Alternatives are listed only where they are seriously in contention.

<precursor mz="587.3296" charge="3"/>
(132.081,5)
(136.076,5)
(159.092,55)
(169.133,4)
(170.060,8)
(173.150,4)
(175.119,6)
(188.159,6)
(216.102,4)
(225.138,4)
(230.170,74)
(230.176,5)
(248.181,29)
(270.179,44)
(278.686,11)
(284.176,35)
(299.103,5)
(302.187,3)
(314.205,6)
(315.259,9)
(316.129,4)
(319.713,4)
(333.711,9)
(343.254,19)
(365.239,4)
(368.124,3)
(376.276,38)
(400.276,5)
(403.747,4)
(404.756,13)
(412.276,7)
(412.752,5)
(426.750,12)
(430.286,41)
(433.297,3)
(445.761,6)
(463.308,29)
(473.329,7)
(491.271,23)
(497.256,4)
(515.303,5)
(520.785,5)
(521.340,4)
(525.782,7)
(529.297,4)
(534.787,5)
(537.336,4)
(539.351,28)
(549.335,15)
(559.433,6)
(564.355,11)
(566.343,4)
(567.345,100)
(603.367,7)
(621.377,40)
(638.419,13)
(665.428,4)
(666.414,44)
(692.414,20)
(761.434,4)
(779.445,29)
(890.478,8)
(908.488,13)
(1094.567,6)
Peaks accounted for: [(376.276, "y1"), (463.308, "y2"), (564.355, "y3"), (621.377, "y4"), (692.414, "y5"), (779.445, "y6"), (908.488, "y7"), (1094.567, "y8"), (343.254, "b1"), (430.286, "b2"), (567.345, "b3"), (284.176, "b3^2"), (666.414, "b4"), (333.711, "b4^2"), (426.750, "b5^2"), (491.271, "b6^2"), (534.787, "b7^2"), (603.367, "y4-18"), (302.187, "y4-18^2"), (761.434, "y6-18"), (890.478, "y7-18"), (412.276, "b2-18"), (549.335, "b3-18"), (525.782, "b7-18^2"), (315.259, "a1"), (539.351, "a3"), (638.419, "a4"), (316.129, "internal WE"), (159.092, "imm(W)"), (230.170, "tag ion")]
Best hit: [TMT6plex]-ISHVWESAGTSK[TMT6plex] (prob. 0.99)
Mods: a TMT 6/10/11-plex tag on the N-terminus and a TMT 6/10/11-plex tag on K12; Chemical formula: C73[13C]8H128N18[15N]2O23; Theoretical neutral mass: 1758.9670 Da; Mass error: -0.0 ppm; Bonds covered: 11 of 11; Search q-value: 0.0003; Source protein: Tyrosine-protein kinase Mer (Mertk, P57097); Protein positions: 417-428; Protein's organism: Rattus norvegicus; Residues whose order the peaks leave open: none

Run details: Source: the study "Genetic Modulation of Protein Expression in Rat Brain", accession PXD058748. Derived from Rattus norvegicus. Sample details: material: whole brain. Enzymatic digestion was performed using trypsin. Fragmentation by HCD; spectra measured on Orbitrap Fusion.